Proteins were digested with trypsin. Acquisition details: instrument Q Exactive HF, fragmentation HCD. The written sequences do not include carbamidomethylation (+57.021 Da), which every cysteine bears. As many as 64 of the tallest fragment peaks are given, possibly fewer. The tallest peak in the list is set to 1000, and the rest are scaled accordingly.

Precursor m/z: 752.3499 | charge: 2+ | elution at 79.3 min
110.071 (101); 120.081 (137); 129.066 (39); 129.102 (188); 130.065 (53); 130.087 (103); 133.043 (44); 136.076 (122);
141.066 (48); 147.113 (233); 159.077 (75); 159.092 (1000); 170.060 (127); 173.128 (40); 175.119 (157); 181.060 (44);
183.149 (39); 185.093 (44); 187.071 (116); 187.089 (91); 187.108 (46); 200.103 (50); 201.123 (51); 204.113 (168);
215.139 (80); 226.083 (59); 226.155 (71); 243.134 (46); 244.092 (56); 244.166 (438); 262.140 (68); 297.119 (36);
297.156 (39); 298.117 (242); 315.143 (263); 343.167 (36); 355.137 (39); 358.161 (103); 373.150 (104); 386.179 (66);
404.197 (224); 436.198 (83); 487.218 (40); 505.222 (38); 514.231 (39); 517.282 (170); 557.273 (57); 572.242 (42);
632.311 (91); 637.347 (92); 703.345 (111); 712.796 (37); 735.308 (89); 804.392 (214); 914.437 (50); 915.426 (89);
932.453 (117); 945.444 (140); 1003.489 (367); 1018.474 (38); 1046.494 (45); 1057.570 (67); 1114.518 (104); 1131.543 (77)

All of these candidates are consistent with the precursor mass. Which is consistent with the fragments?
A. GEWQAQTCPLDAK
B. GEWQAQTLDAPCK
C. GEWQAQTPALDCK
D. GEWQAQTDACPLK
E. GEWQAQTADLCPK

Choose E, GEWQAQTADLCPK.

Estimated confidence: secure
Annotated peaks: 159.092 immonium W, 244.166 y2, 1003.489 y9, 315.143 internal WQ, 147.113 y1, 404.197 y3, 804.392 y7, 129.102 y1-H2O, 517.282 y4, 932.453 y8, 187.071 b2, 703.345 y6, 373.150 b3, 1114.518 y10-NH3, 130.087 y1-NH3, 632.311 y5, 915.426 y8-NH3, 1131.543 y10, 159.077 a2, 226.155 y2-H2O, 386.179 internal WQA, 557.273 y10-H2O++, 200.103 internal QA, 914.437 y8-H2O, 133.043 immonium C(cam), 572.242 b5, 355.137 b3-H2O, 343.167 y6-H2O++
Further peaks fit a co-eluting peptide: IEDVTPIPSDCTR (2+), giving 175.119 y1, 243.134 b2, 358.161 b3, 436.198 y3, 735.308 y6, 945.444 y8, 1046.494 y9